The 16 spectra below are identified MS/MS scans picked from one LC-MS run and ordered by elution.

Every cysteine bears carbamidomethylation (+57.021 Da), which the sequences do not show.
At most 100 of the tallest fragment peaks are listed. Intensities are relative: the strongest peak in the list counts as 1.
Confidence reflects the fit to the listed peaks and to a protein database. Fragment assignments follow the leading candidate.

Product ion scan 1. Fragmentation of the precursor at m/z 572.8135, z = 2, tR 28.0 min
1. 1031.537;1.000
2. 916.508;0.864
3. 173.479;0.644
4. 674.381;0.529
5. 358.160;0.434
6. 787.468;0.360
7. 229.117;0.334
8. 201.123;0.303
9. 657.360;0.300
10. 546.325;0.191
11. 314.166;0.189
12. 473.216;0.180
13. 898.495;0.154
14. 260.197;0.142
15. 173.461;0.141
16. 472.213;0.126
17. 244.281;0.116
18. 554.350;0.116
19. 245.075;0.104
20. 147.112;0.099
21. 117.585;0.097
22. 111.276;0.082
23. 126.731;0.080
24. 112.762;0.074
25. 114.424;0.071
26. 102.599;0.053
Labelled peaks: y1 at 147.112 | y2 at 260.197 | y5 at 546.325 | y6 at 674.381 | y7 at 787.468 | y8 at 916.508 | y9 at 1031.537 | b2 at 229.117 | b3 at 358.160 | y6-NH3 at 657.360 | y8-H2O at 898.495 | a2 at 201.123 | int DE at 245.075
Putative peptide: IDELQQASLK 99%
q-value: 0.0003
Protein: Hsp70-like protein (ssc1, B6JYF3)
Stretches of unproven order: Q6-S8

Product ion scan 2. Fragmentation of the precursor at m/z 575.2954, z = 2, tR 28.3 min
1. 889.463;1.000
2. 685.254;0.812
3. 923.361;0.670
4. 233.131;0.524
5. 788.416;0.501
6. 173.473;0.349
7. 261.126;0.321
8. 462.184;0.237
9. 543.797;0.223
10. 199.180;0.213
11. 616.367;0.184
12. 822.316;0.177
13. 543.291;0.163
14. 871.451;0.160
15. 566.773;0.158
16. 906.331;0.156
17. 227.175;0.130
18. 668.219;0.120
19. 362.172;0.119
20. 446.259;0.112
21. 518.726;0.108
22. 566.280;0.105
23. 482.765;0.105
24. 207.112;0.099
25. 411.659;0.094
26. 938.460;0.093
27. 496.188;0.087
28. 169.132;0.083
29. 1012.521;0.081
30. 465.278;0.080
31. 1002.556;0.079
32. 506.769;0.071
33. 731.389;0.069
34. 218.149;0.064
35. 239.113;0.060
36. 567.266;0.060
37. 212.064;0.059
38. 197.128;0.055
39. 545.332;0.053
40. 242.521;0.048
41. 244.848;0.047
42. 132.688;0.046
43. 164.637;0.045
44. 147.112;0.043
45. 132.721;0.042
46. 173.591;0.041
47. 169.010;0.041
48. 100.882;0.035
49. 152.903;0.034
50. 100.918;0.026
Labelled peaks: y1 at 147.112 | y2 at 218.149 | y4 at 446.259 | y5 at 545.332 | y6 at 616.367 | y7 at 731.389 | y8 at 788.416 | y9 at 889.463 | y10 at 1002.556 | b2 at 261.126 | b3 at 362.172 | y9-H2O at 871.451 | b2-CH4SO at 197.128 | a2 at 233.131 | prec-CH4SO^2+ at 543.291 | prec-H2O^2+ at 566.280 | prec-NH3^2+ at 566.773
Putative peptide: M(ox)LTGDAVDIAK 99%
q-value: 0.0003
Stretches of unproven order: D8-I9

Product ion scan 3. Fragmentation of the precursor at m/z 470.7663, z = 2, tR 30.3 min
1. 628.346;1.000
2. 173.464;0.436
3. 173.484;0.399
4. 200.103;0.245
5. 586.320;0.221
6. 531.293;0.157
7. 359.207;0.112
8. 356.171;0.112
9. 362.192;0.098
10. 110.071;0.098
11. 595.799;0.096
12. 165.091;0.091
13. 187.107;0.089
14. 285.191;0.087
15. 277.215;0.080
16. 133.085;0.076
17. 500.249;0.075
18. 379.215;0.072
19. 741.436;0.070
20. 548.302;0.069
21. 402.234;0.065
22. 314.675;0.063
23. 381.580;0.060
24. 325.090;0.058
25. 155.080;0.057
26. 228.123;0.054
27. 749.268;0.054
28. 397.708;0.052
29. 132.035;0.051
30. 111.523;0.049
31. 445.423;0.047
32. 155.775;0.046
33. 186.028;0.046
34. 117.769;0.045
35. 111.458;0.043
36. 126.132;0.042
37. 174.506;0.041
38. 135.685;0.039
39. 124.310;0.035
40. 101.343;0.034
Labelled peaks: y4 at 531.293 | y5 at 628.346 | y5^2+ at 314.675 | y6 at 741.436 | b3 at 200.103
Putative peptide: AGALPPTWK 90%
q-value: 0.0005
Stretches of unproven order: A1-A3, P6-K9

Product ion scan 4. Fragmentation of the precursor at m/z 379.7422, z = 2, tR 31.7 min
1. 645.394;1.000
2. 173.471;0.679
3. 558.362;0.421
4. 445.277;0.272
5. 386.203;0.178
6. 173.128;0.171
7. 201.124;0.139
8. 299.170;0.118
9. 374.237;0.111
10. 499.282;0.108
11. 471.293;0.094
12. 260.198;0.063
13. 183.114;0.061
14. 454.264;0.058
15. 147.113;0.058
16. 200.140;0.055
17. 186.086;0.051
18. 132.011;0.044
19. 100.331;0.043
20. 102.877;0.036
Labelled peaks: y1 at 147.113 | y2 at 260.198 | y3 at 374.237 | y4 at 445.277 | y5 at 558.362 | y6 at 645.394 | b2 at 201.124 | b5 at 499.282 | b2-H2O at 183.114 | a2 at 173.128 | a5 at 471.293 | int AN at 186.086 | int LAN at 299.170 | int SLAN at 386.203
Putative peptide: ISLANIK 99%
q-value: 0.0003
Protein: RNA helicase (sum3, B6JWK9)
Stretches of unproven order: none

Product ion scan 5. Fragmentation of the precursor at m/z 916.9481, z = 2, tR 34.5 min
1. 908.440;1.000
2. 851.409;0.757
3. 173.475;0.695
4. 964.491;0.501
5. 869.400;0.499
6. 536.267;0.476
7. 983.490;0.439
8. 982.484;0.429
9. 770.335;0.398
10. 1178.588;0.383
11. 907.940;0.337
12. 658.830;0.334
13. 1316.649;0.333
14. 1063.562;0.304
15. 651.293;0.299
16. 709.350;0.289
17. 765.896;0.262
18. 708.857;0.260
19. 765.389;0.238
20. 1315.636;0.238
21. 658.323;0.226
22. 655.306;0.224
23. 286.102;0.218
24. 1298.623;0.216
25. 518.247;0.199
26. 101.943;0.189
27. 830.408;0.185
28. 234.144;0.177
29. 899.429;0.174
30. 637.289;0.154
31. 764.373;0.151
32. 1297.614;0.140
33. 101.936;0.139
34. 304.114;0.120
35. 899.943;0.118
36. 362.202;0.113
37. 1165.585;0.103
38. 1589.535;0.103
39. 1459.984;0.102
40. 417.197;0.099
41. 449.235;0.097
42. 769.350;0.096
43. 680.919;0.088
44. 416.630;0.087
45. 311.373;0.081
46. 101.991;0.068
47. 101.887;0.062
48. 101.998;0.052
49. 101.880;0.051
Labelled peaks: y2 at 234.144 | y3 at 362.202 | y4 at 449.235 | y5 at 536.267 | y6 at 651.293 | y7 at 764.373 | y8 at 851.409 | y9 at 964.491 | y10 at 1063.562 | y11 at 1178.588 | y12 at 1315.636 | y12^2+ at 658.323 | y13^2+ at 708.857 | y14^2+ at 765.389 | b3 at 304.114 | b4 at 417.197 | b5 at 518.247 | b6 at 655.306 | b7 at 770.335 | b8 at 869.400 | b9 at 982.484 | b12 at 1297.614 | y12-NH3 at 1298.623 | b3-H2O at 286.102 | b6-H2O at 637.289 | prec-H2O^2+ at 907.940 | prec-NH3^2+ at 908.440 | y12^2+ isotope at 658.830 | y14^2+ isotope at 765.896 | b9 isotope at 983.490 | y12 isotope at 1316.649
Putative peptide: SSELTHDVISLDSSQSK 99%
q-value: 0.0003
Protein: M-phase phosphoprotein 6 family protein (mpp6, B6JXW9)
Stretches of unproven order: S1-E3, S16-K17

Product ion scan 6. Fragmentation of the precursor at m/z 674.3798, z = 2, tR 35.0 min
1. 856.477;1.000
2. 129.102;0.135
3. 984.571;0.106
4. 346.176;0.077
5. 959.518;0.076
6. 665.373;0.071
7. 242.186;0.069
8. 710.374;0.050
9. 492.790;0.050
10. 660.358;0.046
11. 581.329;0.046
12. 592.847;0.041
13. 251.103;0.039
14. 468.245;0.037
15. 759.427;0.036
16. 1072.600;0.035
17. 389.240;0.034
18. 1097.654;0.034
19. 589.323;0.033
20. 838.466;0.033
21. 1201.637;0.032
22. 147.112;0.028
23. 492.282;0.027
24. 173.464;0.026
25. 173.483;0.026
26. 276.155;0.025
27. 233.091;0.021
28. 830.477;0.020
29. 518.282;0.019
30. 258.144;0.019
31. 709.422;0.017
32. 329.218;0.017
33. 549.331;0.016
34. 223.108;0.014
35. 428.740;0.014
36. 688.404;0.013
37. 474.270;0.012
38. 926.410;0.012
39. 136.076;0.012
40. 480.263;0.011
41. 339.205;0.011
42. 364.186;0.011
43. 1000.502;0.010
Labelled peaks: y1 at 147.112 | y2 at 276.155 | y3 at 389.240 | y4 at 518.282 | y5 at 589.323 | y6 at 660.358 | y8 at 856.477 | y8^2+ at 428.740 | y9 at 984.571 | y9^2+ at 492.790 | y10 at 1097.654 | y10^2+ at 549.331 | y11^2+ at 592.847 | b2 at 251.103 | b3 at 364.186 | b4 at 492.282 | b6 at 688.404 | b8 at 830.477 | b9 at 959.518 | b9^2+ at 480.263 | b10 at 1072.600 | b11 at 1201.637 | y1-H2O at 129.102 | y2-H2O at 258.144 | y8-H2O at 838.466 | b2-H2O at 233.091 | b3-H2O at 346.176 | b4-H2O at 474.270 | a2 at 223.108 | prec-H2O^2+ at 665.373 | int LK at 242.186 | int SLK at 329.218 | int PVAA at 339.205 | int PVAAE at 468.245 | int PVAAEL at 581.329 | immonium Y at 136.076
Putative peptide: YSLKPVAAELEK 99%
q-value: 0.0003
Protein: Phosphoglycerate kinase (pgk1, B6K4U7)
Stretches of unproven order: P5-V6

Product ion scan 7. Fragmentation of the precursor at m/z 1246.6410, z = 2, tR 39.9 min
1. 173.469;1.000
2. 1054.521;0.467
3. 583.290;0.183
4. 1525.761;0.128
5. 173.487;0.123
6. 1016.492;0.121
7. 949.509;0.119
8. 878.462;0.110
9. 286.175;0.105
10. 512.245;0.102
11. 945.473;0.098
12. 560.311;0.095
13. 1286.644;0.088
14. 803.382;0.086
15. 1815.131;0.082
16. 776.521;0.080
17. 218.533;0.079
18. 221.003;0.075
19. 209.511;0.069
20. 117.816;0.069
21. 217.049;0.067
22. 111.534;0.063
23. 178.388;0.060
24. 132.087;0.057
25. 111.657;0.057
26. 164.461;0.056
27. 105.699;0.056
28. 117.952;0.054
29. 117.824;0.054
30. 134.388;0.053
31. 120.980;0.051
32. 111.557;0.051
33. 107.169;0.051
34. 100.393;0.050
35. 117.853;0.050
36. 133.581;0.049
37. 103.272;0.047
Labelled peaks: y6 at 560.311 | y9 at 803.382 | y11 at 945.473 | y12 at 1016.492 | y16 at 1286.644 | y19 at 1525.761 | y27^2+ at 1054.521 | b3 at 286.175 | b11-H2O at 878.462 | b12-H2O at 949.509
Putative peptide: LATVPSGGAAAAPAAGAAAAAAGGEAAAEAK 90%
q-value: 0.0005
Protein: 60S acidic ribosomal protein P2-alpha (rpp203, B6K1E5)
Stretches of unproven order: L1-T3, P5-A12, P13-A15, G16-A19, G23-E25, A26-K31

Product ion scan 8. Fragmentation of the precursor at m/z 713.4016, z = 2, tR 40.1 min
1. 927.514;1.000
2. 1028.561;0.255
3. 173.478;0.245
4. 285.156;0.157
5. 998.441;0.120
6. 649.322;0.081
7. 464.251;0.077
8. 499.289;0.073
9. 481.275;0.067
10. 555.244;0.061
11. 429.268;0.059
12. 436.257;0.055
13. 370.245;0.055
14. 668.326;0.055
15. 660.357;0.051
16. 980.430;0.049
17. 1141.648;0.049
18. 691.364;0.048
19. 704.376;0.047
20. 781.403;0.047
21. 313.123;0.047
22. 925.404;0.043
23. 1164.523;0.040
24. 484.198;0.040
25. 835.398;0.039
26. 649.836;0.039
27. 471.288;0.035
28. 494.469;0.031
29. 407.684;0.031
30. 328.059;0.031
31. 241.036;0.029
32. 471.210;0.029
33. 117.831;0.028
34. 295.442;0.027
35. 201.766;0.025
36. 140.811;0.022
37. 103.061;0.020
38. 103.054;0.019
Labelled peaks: y8 at 927.514 | y9 at 1028.561 | y10 at 1141.648 | b3 at 285.156 | b5 at 499.289 | b5-H2O at 481.275 | int PEQEA at 555.244 | int PEQEAL at 668.326
Putative peptide: LGNLTPEQEALLK 90%
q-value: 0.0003
Protein: Sec14 cytosolic factor family protein (csr102, B6K2U2)
Stretches of unproven order: L1-N3, P6-K13

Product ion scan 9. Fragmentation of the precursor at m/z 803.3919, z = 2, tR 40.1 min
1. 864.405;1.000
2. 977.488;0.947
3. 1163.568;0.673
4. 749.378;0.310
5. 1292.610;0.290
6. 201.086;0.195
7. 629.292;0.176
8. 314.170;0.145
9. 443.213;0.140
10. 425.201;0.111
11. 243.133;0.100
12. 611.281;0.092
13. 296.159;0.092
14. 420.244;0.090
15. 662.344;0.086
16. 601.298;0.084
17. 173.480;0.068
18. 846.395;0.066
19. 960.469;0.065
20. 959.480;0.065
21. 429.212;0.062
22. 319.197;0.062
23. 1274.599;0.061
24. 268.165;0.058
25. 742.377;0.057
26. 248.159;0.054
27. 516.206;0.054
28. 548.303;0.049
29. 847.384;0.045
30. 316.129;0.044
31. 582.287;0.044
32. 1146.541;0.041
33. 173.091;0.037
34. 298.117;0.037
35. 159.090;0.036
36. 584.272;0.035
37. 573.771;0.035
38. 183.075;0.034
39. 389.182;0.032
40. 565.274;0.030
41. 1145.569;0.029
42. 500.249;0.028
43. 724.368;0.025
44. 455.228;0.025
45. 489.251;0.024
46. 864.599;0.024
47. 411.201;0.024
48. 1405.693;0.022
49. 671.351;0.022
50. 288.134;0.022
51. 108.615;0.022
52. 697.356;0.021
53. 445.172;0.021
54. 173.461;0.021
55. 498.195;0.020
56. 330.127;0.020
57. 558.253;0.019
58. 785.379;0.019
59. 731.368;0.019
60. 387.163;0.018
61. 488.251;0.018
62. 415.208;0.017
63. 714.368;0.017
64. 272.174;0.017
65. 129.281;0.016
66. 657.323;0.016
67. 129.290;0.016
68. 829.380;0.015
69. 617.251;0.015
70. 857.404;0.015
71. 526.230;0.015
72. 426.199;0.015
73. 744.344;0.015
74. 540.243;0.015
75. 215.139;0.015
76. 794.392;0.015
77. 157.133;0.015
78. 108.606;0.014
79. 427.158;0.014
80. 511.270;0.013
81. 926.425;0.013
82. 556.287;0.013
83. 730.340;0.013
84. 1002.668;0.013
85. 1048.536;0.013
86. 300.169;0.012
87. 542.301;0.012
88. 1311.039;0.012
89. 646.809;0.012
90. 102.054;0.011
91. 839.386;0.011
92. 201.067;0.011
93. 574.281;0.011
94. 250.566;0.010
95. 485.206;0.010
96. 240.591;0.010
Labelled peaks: y2 at 248.159 | y3 at 319.197 | y4 at 420.244 | y5 at 548.303 | y6 at 662.344 | y7 at 749.378 | y8 at 864.405 | y9 at 977.488 | y9^2+ at 489.251 | y10 at 1163.568 | y10^2+ at 582.287 | y11 at 1292.610 | y11^2+ at 646.809 | y12 at 1405.693 | b2 at 201.086 | b3 at 314.170 | b4 at 443.213 | b5 at 629.292 | b6 at 742.377 | b7 at 857.404 | y7-H2O at 731.368 | y8-H2O at 846.395 | y8-NH3 at 847.384 | y9-H2O at 959.480 | y9-NH3 at 960.469 | y10-NH3 at 1146.541 | y10-NH3^2+ at 573.771 | y11-H2O at 1274.599 | b2-H2O at 183.075 | b3-H2O at 296.159 | b4-H2O at 425.201 | b5-H2O at 611.281 | b6-H2O at 724.368 | b7-H2O at 839.386 | b8-H2O at 926.425 | a1 at 102.054 | a2 at 173.091 | a5 at 601.298 | prec-H2O^2+ at 794.392 | int IE-CO at 215.139 | int IE at 243.133 | int WL-CO at 272.174 | int EW-CO at 288.134 | int EW-H2O at 298.117 | int WL at 300.169 | int EW at 316.129 | int IEW-H2O at 411.201 | int IEW at 429.212 | int AIEW at 500.249 | immonium W at 159.090
Putative peptide: EAIEWLDSNQTATK 99%
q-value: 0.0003
Protein: Heat shock protein S (SJAG_01186, B6JZZ7)
Stretches of unproven order: E1-A2, T13-K14

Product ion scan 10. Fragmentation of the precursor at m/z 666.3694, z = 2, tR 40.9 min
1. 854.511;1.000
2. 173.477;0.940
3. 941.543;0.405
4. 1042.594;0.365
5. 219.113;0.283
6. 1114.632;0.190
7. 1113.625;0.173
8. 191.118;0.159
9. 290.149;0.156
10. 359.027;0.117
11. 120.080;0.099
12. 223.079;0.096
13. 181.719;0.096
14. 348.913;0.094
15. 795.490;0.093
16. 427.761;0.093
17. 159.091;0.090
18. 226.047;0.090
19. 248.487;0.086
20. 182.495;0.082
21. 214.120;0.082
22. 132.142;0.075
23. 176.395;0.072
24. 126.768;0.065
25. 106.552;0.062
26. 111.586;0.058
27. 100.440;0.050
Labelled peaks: y7 at 854.511 | y7^2+ at 427.761 | y8 at 941.543 | y9 at 1042.594 | y10 at 1113.625 | b2 at 219.113 | b3 at 290.149 | a2 at 191.118 | immonium F at 120.080 | y10 isotope at 1114.632
Putative peptide: AFATSPQVLIER 90%
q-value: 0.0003
Protein: Pyrimidine-specific carbamoyl phosphate synthase-aspartate carbamoyl transferase (ura1, B6JX37)
Stretches of unproven order: A1-F2, P6-R12

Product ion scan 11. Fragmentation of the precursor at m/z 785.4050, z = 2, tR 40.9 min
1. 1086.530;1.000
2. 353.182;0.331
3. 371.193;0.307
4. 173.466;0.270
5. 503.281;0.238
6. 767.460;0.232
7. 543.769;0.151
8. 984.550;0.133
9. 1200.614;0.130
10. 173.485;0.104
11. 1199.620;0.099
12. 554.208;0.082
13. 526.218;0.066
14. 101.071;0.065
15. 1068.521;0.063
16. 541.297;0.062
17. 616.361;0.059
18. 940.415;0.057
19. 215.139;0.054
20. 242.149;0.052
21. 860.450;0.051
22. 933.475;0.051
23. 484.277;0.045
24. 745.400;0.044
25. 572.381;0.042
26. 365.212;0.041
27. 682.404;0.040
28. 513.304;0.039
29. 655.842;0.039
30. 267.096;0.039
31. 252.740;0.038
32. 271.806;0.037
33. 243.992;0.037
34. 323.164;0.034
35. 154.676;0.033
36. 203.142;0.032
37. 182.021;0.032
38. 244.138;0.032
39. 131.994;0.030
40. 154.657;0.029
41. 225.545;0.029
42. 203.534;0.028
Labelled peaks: y5 at 503.281 | y6 at 616.361 | y7 at 745.400 | y10 at 1086.530 | y10^2+ at 543.769 | y11 at 1199.620 | b3 at 371.193 | b4 at 484.277 | y10-H2O at 1068.521 | b3-H2O at 353.182 | a2 at 215.139 | int LQ at 242.149 | immonium Q at 101.071 | y11 isotope at 1200.614
Putative peptide: ELQLPEDELPTSAK 90%
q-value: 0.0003
Protein: assimilatory sulfite reductase (NADPH) (met10, B6JYM7)
Stretches of unproven order: E1-Q3, P5-D7, P10-K14

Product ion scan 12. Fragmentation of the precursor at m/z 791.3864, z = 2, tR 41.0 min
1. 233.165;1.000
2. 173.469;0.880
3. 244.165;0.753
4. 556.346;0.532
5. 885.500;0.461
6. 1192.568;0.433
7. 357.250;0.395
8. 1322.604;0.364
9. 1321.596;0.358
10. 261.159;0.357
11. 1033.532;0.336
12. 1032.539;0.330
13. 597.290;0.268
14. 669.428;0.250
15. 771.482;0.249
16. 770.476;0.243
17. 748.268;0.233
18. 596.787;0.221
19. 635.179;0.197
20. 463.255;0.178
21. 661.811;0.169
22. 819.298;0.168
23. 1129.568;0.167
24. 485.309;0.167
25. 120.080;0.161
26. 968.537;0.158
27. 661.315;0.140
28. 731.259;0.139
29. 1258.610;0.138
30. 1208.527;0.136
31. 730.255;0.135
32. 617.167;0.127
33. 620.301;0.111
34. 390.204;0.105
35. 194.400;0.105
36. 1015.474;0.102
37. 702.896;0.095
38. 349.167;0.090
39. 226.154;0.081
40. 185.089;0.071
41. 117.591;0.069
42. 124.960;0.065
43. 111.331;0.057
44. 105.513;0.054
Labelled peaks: y2 at 244.165 | y3 at 357.250 | y4 at 485.309 | y5 at 556.346 | y6 at 669.428 | y7 at 770.476 | y8 at 885.500 | y9 at 1032.539 | y10 at 1192.568 | y10^2+ at 596.787 | y11 at 1321.596 | y11^2+ at 661.315 | b2 at 261.159 | b3 at 390.204 | y2-H2O at 226.154 | y9-CH4SO at 968.537 | a2 at 233.165 | immonium F at 120.080 | y10^2+ isotope at 597.290 | y11^2+ isotope at 661.811 | y11 isotope at 1322.604
Putative peptide: FIECM(ox)DTLAQLPK 99%
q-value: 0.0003
Protein: C3H1-type domain-containing protein (red5, B6JVP1)
Stretches of unproven order: F1-I2, P12-K13

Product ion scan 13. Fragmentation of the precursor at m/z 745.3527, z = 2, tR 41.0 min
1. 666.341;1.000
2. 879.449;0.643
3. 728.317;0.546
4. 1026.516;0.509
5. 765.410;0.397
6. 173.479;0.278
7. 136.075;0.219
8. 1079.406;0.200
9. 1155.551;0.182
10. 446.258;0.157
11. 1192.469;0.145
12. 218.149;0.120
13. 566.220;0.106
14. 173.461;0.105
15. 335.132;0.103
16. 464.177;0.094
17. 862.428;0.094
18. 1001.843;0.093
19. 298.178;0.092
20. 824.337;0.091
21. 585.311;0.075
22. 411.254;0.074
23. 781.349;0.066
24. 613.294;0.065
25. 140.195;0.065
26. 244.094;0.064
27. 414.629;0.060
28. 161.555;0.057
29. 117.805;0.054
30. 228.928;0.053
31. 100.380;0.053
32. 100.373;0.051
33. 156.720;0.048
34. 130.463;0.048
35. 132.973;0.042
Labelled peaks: y2 at 218.149 | y4 at 446.258 | y6 at 666.341 | y7 at 765.410 | y8 at 879.449 | y9 at 1026.516 | y10 at 1155.551 | b3 at 335.132 | b4 at 464.177 | y8-NH3 at 862.428 | immonium Y at 136.075
Putative peptide: YGNEFNVGYDIAK 99%
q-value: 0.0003
Protein: Hsp60-like protein (mcp60, B6JVZ9)
Stretches of unproven order: Y1-N3, G8-Y9, D10-I11, A12-K13

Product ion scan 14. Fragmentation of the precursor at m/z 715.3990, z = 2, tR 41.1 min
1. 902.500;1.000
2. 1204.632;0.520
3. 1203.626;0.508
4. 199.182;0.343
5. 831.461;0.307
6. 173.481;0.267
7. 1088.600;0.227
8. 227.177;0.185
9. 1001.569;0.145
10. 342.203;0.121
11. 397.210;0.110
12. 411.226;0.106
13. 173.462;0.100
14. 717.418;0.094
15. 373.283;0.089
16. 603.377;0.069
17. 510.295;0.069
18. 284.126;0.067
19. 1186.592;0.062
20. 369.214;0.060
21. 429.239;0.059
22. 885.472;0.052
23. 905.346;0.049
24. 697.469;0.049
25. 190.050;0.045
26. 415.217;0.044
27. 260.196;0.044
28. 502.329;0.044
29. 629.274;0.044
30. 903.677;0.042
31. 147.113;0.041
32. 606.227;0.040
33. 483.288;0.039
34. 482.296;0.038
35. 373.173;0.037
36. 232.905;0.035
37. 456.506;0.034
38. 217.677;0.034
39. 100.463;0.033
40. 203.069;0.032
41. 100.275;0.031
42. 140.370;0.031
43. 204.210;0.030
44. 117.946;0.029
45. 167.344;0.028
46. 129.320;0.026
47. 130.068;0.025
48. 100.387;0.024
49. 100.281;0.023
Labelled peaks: y1 at 147.113 | y2 at 260.196 | y3 at 373.283 | y4 at 502.329 | y5 at 603.377 | y6 at 717.418 | y7 at 831.461 | y8 at 902.500 | y9 at 1001.569 | y10 at 1088.600 | y11 at 1203.626 | b2 at 227.177 | b3 at 342.203 | b4 at 429.239 | y8-NH3 at 885.472 | y11-NH3 at 1186.592 | b4-H2O at 411.226 | b5-H2O at 510.295 | a2 at 199.182 | int DS at 203.069 | int DSVA at 373.173 | int LDSV at 415.217 | y11 isotope at 1204.632
Putative peptide: LLDSVANNTELLK 99%
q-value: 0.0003
Protein: BSD domain-containing protein (SJAG_00791, B6JWL4)
Stretches of unproven order: none

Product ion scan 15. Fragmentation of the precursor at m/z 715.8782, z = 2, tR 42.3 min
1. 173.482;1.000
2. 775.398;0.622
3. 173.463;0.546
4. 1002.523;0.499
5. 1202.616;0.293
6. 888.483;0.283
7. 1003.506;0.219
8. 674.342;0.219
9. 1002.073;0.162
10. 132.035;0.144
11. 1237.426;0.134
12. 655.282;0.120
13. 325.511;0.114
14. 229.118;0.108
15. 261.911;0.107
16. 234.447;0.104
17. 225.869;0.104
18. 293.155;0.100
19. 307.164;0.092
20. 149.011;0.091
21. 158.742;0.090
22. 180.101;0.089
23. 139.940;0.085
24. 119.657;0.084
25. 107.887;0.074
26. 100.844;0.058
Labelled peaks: y6 at 674.342 | y7 at 775.398 | y8 at 888.483 | y9 at 1002.523 | y11 at 1202.616 | b2 at 229.118
Putative peptide: VESLNLTEAALDR 90%
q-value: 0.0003
Protein: RuvB-like helicase (rvb1, B6K6M0)
Stretches of unproven order: V1-E2, S3-L4, E8-R13

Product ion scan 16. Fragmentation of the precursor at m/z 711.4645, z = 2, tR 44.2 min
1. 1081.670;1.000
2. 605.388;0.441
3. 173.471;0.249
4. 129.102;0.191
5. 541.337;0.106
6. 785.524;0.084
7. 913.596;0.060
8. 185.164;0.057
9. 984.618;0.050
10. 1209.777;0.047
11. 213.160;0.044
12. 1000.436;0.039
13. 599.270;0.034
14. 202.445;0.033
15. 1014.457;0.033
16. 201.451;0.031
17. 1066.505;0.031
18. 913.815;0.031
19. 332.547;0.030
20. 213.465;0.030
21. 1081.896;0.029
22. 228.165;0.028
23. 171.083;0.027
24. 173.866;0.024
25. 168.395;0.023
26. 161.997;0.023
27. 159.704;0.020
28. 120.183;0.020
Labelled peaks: y7 at 785.524 | y9 at 984.618 | y10 at 1081.670 | y10^2+ at 541.337 | y11 at 1209.777 | y11^2+ at 605.388 | b2 at 213.160 | a2 at 185.164
Putative peptide: IVKPAQALITVIR 90%
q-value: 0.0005
Protein: BAR adaptor protein Hob1 (hob1, B6JXP4)
Stretches of unproven order: I1-V2, A5-Q6, A7-R13

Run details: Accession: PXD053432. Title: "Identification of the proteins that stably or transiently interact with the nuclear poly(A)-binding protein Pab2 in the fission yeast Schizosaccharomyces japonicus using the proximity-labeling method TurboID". The sample was taken from Schizosaccharomyces japonicus. The sample: material: vegetative cells; genotype: Pab2-TurboID fusion; treatment: bait: Pab2-TurboID proximity labeling; extract: streptavidin enrichment of biotinylated proteins. Proteolysis was carried out with trypsin. Instrument and fragmentation method: Orbitrap Fusion, HCD.